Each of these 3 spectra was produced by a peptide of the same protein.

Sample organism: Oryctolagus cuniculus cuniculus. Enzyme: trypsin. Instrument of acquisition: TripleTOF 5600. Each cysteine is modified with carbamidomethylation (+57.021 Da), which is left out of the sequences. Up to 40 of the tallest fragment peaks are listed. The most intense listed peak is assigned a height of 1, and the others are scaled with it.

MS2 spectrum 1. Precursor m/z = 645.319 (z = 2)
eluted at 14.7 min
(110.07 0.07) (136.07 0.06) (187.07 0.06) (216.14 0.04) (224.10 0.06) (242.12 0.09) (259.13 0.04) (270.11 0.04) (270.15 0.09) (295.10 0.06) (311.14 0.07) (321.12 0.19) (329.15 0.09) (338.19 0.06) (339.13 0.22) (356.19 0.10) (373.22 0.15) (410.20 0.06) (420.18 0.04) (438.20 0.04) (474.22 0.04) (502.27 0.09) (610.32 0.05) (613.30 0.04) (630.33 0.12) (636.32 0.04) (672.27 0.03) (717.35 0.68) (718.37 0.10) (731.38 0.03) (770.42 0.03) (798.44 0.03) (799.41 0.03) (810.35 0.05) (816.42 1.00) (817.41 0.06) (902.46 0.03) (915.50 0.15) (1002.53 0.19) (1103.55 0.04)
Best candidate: EGTSVVSQEPTR [firm, 99%]
Ion assignments:
mz,ion
187.07,b2
270.11,b3-H2O
356.19,y3-NH3
373.22,y3
474.22,b5
502.27,y4
613.30,y5-NH3
630.33,y5
636.32,precursor-H2O++
717.35,y6
799.41,y7-NH3
816.42,y7
915.50,y8
1002.53,y9
1103.55,y10

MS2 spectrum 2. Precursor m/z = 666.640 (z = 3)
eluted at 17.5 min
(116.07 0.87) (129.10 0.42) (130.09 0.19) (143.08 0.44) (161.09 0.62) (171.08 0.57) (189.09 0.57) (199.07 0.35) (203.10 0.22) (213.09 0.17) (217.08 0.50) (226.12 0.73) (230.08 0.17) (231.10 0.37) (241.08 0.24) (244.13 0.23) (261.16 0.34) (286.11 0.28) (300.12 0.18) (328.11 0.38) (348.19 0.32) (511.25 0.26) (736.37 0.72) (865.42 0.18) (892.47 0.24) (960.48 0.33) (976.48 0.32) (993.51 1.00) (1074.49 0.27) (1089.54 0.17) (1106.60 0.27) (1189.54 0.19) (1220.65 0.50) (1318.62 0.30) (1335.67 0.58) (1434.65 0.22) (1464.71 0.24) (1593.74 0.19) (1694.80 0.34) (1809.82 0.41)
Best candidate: STDTEEDNITRPQYSNK [firm, 99%]
Ion assignments:
mz,ion
129.10,y1-H2O
130.09,y1-NH3
161.09,a2
171.08,b2-H2O
189.09,b2
199.07,int(TD-H2O)
203.10,int(TE-CO)
213.09,int(TE-H2O)
217.08,int(TD)
226.12,int(PQ)
230.08,int(DN)
231.10,int(TE)
244.13,y2-NH3
261.16,y2
286.11,b3-H2O
348.19,y3
511.25,y4
736.37,y6
892.47,y7
976.48,y8-NH3
993.51,y8
1106.60,y9
1220.65,y10
1318.62,y11-NH3
1335.67,y11
1464.71,y12
1593.74,y13
1694.80,y14
1809.82,y15

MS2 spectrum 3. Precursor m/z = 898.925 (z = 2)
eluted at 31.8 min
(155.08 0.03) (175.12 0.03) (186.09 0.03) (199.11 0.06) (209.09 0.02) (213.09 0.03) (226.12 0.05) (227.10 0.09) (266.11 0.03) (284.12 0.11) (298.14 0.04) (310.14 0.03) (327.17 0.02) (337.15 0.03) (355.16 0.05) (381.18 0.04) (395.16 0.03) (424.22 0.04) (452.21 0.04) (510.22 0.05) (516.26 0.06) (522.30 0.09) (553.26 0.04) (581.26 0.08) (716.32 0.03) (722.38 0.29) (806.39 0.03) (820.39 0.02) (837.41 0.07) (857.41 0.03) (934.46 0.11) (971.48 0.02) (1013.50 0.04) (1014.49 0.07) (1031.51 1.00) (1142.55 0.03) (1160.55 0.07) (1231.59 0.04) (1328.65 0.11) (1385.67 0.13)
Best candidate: GQPEGPAEPPDAESFIR [firm, 99%]
Ion assignments:
mz,ion
155.08,int(GP)
175.12,y1
186.09,b2
199.11,int(PE-CO)
209.09,int(PE-H2O)
213.09,int(PD)
226.12,int(QP)
227.10,int(PE)
266.11,b3-NH3
284.12,int(PEG)
298.14,int(PAE)
310.14,int(PPD)
337.15,int(QPE-H2O)
355.16,int(QPE)
381.18,int(PEGP)
395.16,b4-NH3
452.21,int(PEGPA)
510.22,int(PPDAE)
516.26,y9++
522.30,y4
581.26,int(PEGPAE)
722.38,y6
806.39,y15++
820.39,y7-NH3
837.41,y7
934.46,y8
1013.50,y9-H2O
1014.49,y9-NH3
1031.51,y9
1142.55,y10-H2O
1160.55,y10
1231.59,y11
1328.65,y12
1385.67,y13

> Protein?
Calcium binding tyrosine phosphorylation regulated (CABYR, A0A5F9DTX3).

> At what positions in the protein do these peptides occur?
EGTSVVSQEPTR (160-171), STDTEEDNITRPQYSNK (175-191), GQPEGPAEPPDAESFIR (450-466).

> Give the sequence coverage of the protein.
That is 46 of 542 residues, so 8%.